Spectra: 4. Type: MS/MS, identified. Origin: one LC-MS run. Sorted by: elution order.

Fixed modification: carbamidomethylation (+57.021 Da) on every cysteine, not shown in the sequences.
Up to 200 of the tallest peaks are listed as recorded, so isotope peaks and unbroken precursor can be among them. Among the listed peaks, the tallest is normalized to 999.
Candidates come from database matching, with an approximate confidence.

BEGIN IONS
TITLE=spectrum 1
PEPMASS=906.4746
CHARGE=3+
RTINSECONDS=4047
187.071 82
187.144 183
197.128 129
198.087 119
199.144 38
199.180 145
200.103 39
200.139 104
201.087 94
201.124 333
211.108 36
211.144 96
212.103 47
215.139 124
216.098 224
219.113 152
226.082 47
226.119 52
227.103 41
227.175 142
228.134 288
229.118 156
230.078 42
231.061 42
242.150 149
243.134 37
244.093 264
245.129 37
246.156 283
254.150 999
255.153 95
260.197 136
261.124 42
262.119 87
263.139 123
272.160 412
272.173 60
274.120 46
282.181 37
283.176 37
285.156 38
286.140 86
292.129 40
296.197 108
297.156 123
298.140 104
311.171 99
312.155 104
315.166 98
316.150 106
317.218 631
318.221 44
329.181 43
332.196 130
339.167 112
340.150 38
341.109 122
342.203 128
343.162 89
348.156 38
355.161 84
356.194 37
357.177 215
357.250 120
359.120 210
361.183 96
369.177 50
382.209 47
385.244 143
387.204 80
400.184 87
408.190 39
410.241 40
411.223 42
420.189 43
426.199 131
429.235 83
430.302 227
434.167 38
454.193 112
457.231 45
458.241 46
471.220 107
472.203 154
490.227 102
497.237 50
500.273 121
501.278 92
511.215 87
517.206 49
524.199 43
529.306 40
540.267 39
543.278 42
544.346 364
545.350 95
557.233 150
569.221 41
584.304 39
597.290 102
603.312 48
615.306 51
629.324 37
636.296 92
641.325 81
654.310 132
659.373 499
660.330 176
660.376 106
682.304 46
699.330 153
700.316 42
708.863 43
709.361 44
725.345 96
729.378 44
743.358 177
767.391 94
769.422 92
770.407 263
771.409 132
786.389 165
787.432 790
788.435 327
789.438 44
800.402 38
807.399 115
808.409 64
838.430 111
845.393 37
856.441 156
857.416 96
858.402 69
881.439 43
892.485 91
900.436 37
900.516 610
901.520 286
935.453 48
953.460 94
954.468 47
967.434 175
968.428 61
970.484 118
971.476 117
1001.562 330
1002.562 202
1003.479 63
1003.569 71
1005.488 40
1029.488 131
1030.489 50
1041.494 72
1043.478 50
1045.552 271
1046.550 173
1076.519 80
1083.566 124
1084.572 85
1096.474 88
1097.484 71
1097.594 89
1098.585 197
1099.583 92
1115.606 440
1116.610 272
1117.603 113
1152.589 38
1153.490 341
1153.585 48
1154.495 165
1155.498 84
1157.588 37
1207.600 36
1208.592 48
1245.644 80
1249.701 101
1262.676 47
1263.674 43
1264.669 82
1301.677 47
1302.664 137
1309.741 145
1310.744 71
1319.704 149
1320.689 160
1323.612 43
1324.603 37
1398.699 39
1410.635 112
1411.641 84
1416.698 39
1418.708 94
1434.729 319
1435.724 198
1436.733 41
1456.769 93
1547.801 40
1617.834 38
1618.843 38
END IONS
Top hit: ASLLDDQLNLSLN[Deamidated]GFNTLQDNLGIK (prob. 0.90)
Calculated monoisotopic mass: 2716.3919 Da | Matched intensity: 63%
Fragment annotation: y2 +IK at 260.20; y3 +G at 317.22; y4 +L at 430.30; y5 +N at 544.35; y6 +D at 659.37; y7 +Q at 787.43; y8 +L at 900.52; y9 +T at 1001.56; y10 +N at 1115.61; y11 +F at 1262.68; y12 +G at 1319.70; y13 +N[Deamidated] at 1434.73; y14 +L at 1547.80; b3 +ASL at 272.16; b4 +L at 385.24; b5 +D at 500.27; b7 +DQ at 743.36; b8 +L at 856.44; b9 +N at 970.48; b10 +L at 1083.57; y7-H2O at 769.42; y7-NH3 at 770.41; y10-H2O at 1097.59; y10-NH3 at 1098.59; y11-NH3 at 1245.64; y12-H2O at 1301.68; y12-NH3 at 1302.66; y13-H2O^2 at 708.86; b3-H2O at 254.15; b6-H2O at 597.29; b7-H2O at 725.35; b8-H2O at 838.43; b9-NH3 at 953.46; b11-H2O at 1152.59; b11-NH3 at 1153.59; a4 at 357.25; internal-TL-CO at 187.14; internal-TL-H2O at 197.13; internal-NT-H2O at 198.09; internal-LL-CO at 199.18; internal-LN-CO at 200.14; internal-SL at 201.12; internal-TL at 215.14; internal-NT at 216.10; internal-LL at 227.18; internal-LN at 228.13; internal-LD at 229.12; internal-DN at 230.08; internal-DD at 231.06; internal-QL at 242.15; internal-DQ at 244.09; internal-FN at 262.12; internal-NLG at 285.16; internal-LN[Deamidated]G at 286.14; internal-NLS-H2O at 297.16; internal-SLN[Deamidated]-H2O at 298.14; internal-NTL-H2O at 311.17; internal-NLS at 315.17; internal-SLN[Deamidated] at 316.15; internal-NTL at 329.18; internal-LLD at 342.20; internal-DNL at 343.16; internal-QLN at 356.19; internal-DQL at 357.18; internal-DDQ at 359.12; internal-DNLG at 400.18; internal-GFNT at 420.19; internal-SLLD at 429.24; internal-N[Deamidated]GFN at 434.17; internal-LLDD at 457.23; internal-DQLN at 471.22; internal-LDDQ at 472.20; b3-H2O M+1 at 255.15; y3 M+1 at 318.22; y5 M+1 at 545.35; y6 M+1 at 660.38; y13-H2O^2 M+1 at 709.36; y7-NH3 M+1 at 771.41; y7 M+1 at 788.44; y7 M+2 at 789.44; y8 M+1 at 901.52; b9-NH3 M+1 at 954.47; y9 M+1 at 1002.56; y9 M+2 at 1003.57; b10 M+1 at 1084.57; y10-NH3 M+1 at 1099.58; y10 M+1 at 1116.61; y11 M+1 at 1263.67; y13 M+1 at 1435.72; y13 M+2 at 1436.73

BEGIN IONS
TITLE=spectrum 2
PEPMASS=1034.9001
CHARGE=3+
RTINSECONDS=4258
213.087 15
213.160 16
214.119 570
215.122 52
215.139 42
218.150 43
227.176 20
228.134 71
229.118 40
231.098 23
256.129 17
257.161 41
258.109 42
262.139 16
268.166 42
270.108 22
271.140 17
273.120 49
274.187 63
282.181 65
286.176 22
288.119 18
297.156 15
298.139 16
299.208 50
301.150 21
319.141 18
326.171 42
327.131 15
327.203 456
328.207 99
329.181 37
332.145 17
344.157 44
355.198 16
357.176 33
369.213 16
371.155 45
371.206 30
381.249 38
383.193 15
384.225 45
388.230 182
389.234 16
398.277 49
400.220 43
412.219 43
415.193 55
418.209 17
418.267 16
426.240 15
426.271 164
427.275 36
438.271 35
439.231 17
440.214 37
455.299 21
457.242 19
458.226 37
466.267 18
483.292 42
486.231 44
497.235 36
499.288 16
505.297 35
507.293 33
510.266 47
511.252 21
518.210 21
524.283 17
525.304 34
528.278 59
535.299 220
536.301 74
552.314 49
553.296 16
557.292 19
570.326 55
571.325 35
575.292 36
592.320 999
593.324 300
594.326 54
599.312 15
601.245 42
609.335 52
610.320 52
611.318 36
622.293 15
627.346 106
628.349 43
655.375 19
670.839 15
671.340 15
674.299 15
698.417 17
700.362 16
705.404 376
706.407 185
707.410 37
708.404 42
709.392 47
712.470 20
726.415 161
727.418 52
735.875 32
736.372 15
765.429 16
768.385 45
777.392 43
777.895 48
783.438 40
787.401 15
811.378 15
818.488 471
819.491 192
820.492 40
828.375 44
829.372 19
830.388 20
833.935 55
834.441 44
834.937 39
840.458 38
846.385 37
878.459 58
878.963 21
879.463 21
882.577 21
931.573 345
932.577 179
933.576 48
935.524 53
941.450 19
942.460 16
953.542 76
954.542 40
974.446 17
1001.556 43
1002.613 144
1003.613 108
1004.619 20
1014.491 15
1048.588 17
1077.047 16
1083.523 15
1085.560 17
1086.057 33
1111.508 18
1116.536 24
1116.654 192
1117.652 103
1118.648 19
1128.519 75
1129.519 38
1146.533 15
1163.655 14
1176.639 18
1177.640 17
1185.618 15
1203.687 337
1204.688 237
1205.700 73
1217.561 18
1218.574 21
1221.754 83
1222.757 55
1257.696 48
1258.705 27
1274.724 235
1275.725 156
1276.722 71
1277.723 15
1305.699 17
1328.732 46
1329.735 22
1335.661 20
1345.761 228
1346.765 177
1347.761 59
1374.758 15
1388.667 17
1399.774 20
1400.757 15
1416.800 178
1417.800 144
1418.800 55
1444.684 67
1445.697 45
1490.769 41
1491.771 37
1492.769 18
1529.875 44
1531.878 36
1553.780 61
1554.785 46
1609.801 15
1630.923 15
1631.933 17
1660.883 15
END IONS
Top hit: VNIVGSGVGGITETDATLAAASNAILLGFNVR with an M+2 precursor (prob. 0.99)
Calculated monoisotopic mass: 3099.6564 Da | Matched intensity: 77% | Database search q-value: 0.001
Fragment annotation: y2 +VR at 274.19; y3 +N at 388.23; y4 +F at 535.30; y5 +G at 592.32; y6 +L at 705.40; y7 +L at 818.49; y8 +I at 931.57; y9 +A at 1002.61; y10 +N at 1116.65; y11 +S at 1203.69; y12 +A at 1274.72; y13 +A at 1345.76; y14 +A at 1416.80; y15 +L at 1529.88; y16 +T at 1630.92; b2 +VN at 214.12; b3 +I at 327.20; b4 +V at 426.27; b5 +G at 483.29; b6 +S at 570.33; b7 +G at 627.35; b8 +V at 726.42; b9 +G at 783.44; b10 +G at 840.46; b11 +I at 953.54; y2-NH3 at 257.16; y3-NH3 at 371.21; y5-NH3 at 575.29; y12-NH3 at 1257.70; y13-NH3 at 1328.73; y14-NH3 at 1399.77; b5-NH3 at 466.27; b6-H2O at 552.31; b6-NH3 at 553.30; b7-H2O at 609.34; b7-NH3 at 610.32; b8-H2O at 708.40; b8-NH3 at 709.39; b11-H2O at 935.52; b17-H2O at 1553.78; a3 at 299.21; a4 at 398.28; a5 at 455.30; a8 at 698.42; internal-TE-H2O at 213.09; internal-IV at 213.16; internal-IT at 215.14; internal-IL at 227.18; internal-NI at 228.13; internal-TE at 231.10; internal-ATL-H2O at 268.17; internal-TDA-H2O at 270.11; internal-GVGG at 271.14; internal-ASN at 273.12; internal-ATL at 286.18; internal-TDA at 288.12; internal-VGSG at 301.15; internal-GFN at 319.14; internal-GGIT at 329.18; internal-TET at 332.15; internal-AASN at 344.16; internal-NIVG at 384.23; internal-GFNV at 418.21; b2 M+1 at 215.12; b3 M+1 at 328.21; y3 M+1 at 389.23; b4 M+1 at 427.28; y4 M+1 at 536.30; b6 M+1 at 571.33; y5 M+1 at 593.32; y5 M+2 at 594.33; b7-NH3 M+1 at 611.32; b7 M+1 at 628.35; y6 M+1 at 706.41; y6 M+2 at 707.41; b8 M+1 at 727.42; y7 M+1 at 819.49; y7 M+2 at 820.49; y8 M+1 at 932.58; y8 M+2 at 933.58; b11 M+1 at 954.54; y9 M+1 at 1003.61; y9 M+2 at 1004.62; y10 M+1 at 1117.65; y10 M+2 at 1118.65; y11 M+1 at 1204.69; y11 M+2 at 1205.70; y12-NH3 M+1 at 1258.71; y12 M+1 at 1275.73; y12 M+2 at 1276.72; y12 M+3 at 1277.72; y13-NH3 M+1 at 1329.74; y13 M+1 at 1346.77; y13 M+2 at 1347.76; y14 M+1 at 1417.80; y14 M+2 at 1418.80; b17-H2O M+1 at 1554.79; y16 M+1 at 1631.93

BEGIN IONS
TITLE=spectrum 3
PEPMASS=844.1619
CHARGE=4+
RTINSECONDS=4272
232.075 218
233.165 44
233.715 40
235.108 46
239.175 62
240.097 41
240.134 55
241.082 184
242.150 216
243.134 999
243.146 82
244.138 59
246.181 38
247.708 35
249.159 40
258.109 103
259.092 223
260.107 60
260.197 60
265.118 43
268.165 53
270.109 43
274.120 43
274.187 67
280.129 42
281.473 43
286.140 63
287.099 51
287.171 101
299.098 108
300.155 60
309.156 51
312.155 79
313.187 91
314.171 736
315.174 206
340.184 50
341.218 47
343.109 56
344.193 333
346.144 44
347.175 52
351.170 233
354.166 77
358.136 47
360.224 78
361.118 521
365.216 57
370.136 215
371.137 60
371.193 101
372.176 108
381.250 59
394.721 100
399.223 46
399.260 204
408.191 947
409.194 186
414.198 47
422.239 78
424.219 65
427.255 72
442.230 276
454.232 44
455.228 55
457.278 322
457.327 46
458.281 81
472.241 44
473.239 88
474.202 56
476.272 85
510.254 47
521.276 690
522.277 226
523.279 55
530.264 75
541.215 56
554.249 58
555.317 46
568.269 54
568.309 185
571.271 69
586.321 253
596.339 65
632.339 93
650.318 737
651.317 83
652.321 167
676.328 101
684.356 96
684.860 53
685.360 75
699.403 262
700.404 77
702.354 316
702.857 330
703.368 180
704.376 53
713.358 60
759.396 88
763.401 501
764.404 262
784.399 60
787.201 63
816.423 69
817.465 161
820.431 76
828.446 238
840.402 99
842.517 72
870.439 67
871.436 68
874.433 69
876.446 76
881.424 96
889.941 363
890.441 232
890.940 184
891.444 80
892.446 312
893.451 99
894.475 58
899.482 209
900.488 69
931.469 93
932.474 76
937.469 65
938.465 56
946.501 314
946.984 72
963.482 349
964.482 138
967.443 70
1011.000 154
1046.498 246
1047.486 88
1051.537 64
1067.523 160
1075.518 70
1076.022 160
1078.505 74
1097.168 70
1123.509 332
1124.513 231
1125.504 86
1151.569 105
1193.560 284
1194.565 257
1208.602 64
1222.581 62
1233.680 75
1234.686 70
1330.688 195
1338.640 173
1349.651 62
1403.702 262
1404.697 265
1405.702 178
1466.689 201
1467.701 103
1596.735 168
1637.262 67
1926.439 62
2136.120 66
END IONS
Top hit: IEALQEWTTENLHNVIEEVCAELEIGM[Oxidation]GK with an M+2 precursor (prob. 0.99)
Calculated monoisotopic mass: 3370.6061 Da | Matched intensity: 56% | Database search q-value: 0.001
Fragment annotation: y3 +M[Oxidation]GK at 351.17; y4 +G at 408.19; y5 +I at 521.28; y6 +E at 650.32; y7 +L at 763.40; y8 +E at 892.45; y9 +A at 963.48; y10 +C at 1123.51; y11 +V at 1222.58; b2 +IE at 243.13; b3 +A at 314.17; b4 +L at 427.26; b5 +Q at 555.32; b6 +E at 684.36; b7 +W at 870.44; b14^2 at 840.40; b15^2 +V at 889.94; b17^2 +IE at 1011.00; b18^2 +E at 1075.52; y3-CH4SO at 287.17; y4-CH4SO at 344.19; y5-CH4SO at 457.28; y6-CH4SO at 586.32; y7-CH4SO at 699.40; y8-CH4SO at 828.45; y8-H2O at 874.43; y9-CH4SO at 899.48; y9-H2O^2 at 473.24; b15-NH3^2 at 881.42; b16-H2O^2 at 937.47; a4 at 399.26; internal-EIG at 300.16; internal-ALQ at 313.19; internal-CAE-H2O at 343.11; internal-IEE-H2O at 354.17; internal-CAE at 361.12; internal-LQE at 371.19; internal-IEE at 372.18; internal-EALQ at 442.23; internal-CAEL at 474.20; b2 M+1 at 244.14; b3 M+1 at 315.17; y4 M+1 at 409.19; y5-CH4SO M+1 at 458.28; y5 M+1 at 522.28; y5 M+2 at 523.28; y6 M+1 at 651.32; y6 M+2 at 652.32; b6 M+1 at 685.36; y7-CH4SO M+1 at 700.40; y7 M+1 at 764.40; b7 M+1 at 871.44; b15^2 M+1 at 890.44; b15^2 M+2 at 890.94; b15^2 M+3 at 891.44; y8 M+1 at 893.45; y9-CH4SO M+1 at 900.49; y9 M+1 at 964.48; b18^2 M+1 at 1076.02; y10 M+1 at 1124.51

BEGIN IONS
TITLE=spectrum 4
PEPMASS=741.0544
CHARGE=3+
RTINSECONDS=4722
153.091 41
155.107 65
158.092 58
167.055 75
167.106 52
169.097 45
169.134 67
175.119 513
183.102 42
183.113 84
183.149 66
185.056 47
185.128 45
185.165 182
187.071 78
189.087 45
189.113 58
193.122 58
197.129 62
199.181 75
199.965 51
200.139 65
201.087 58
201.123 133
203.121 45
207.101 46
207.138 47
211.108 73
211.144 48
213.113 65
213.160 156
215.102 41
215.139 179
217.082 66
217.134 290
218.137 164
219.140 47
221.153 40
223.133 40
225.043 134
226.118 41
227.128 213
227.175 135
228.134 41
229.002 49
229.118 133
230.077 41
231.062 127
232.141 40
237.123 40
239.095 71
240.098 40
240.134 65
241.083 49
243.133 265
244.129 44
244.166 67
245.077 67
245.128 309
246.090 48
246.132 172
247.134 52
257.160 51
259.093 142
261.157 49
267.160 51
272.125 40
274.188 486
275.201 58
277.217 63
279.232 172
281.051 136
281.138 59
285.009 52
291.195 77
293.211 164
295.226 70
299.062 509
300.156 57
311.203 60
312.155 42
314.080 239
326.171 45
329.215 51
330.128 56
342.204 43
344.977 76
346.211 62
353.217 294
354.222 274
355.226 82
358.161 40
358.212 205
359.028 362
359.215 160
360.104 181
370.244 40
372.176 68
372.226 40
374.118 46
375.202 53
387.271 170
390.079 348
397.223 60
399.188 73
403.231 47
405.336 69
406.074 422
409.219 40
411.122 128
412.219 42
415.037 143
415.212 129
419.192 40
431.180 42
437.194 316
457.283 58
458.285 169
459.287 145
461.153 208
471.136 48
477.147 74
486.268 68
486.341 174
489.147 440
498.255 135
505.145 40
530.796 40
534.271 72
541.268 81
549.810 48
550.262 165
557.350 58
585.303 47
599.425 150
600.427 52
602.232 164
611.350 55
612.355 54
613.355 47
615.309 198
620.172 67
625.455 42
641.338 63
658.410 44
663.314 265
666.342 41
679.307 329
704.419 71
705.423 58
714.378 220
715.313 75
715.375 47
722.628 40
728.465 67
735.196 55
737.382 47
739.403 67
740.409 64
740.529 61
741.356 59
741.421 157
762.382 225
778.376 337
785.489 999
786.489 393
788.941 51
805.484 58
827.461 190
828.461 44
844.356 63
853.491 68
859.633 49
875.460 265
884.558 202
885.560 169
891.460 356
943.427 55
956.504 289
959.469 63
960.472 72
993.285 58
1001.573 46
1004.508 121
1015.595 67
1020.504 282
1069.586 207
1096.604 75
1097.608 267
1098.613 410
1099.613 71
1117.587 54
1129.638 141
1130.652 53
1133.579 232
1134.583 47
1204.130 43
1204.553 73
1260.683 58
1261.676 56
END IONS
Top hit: VDTSTLDNIMNMVGELVLVR with an M+2 precursor (prob. 0.98)
Calculated monoisotopic mass: 2218.1337 Da | Matched intensity: 17% | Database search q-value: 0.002
Fragment annotation: y1 +R at 175.12; y2 +V at 274.19; y3 +L at 387.27; y4 +V at 486.34; y5 +L at 599.43; y6 +E at 728.47; y7 +G at 785.49; y8 +V at 884.56; y9 +M at 1015.60; y10 +N at 1129.64; y11 +M at 1260.68; b2 +VD at 215.10; b9 at 959.47; b11 +MN at 1204.55; y1-NH3 at 158.09; y2-NH3 at 257.16; y3-NH3 at 370.24; y5 M+1 at 600.43; y7 M+1 at 786.49; y8 M+1 at 885.56; b9 M+1 at 960.47; y11 M+1 at 1261.68

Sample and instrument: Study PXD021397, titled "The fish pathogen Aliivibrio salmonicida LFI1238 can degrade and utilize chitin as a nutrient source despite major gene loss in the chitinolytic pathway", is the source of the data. In terms of species, the sample is from Aliivibrio salmonicida LFI1238. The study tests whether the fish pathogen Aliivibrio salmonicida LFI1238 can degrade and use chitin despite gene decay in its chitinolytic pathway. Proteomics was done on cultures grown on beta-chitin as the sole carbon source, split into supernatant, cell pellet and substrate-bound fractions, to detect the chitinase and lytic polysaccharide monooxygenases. Experimental condition: strain: LFI1238; medium: minimal medium with 1% beta-chitin as sole carbon source; time: mid-exponential phase. Proteins were digested with trypsin. Spectra from Q Exactive, fragmentation method HCD.